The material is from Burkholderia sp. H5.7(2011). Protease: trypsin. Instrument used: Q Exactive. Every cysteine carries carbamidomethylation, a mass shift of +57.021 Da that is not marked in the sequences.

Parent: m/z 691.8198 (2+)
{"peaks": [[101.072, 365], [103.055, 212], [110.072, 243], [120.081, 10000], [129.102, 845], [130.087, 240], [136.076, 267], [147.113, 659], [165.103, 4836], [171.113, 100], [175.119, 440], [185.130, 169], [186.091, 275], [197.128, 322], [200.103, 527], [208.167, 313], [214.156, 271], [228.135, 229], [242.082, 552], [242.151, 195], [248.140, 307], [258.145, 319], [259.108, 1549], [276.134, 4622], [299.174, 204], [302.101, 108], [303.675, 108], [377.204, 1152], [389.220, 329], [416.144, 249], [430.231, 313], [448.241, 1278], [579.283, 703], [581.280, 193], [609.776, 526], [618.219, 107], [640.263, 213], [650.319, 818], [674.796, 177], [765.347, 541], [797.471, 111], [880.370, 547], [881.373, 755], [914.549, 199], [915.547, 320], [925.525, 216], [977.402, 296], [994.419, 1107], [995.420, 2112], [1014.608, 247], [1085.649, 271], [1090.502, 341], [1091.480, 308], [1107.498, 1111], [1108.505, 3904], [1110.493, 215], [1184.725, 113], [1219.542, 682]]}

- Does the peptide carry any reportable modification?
  None to report.

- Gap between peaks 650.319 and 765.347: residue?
  Observed difference: 115.028. Matching residue: aspartate (D). Residue mass: 115.027.

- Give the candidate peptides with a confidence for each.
  FQLNDDAMATEK (confidence 99%)

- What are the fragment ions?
  101.07 [imm(Q)], 120.08 [imm(F)], 129.10 [y1-H2O], 130.09 [y1-NH3], 147.11 [y1], 214.16 [int QL-CO], 228.14 [int LN], 242.15 [int QL], 248.14 [a2], 258.15 [y2-H2O], 259.11 [b2-NH3], 276.13 [b2], 302.10 [int DDA], 377.20 [y3], 389.22 [b3], 416.14 [int NDDA], 430.23 [y4-H2O], 448.24 [y4], 579.28 [y5], 609.78 [y11-NH3^2], 650.32 [y6], 765.35 [y7], 880.37 [y8], 994.42 [y9]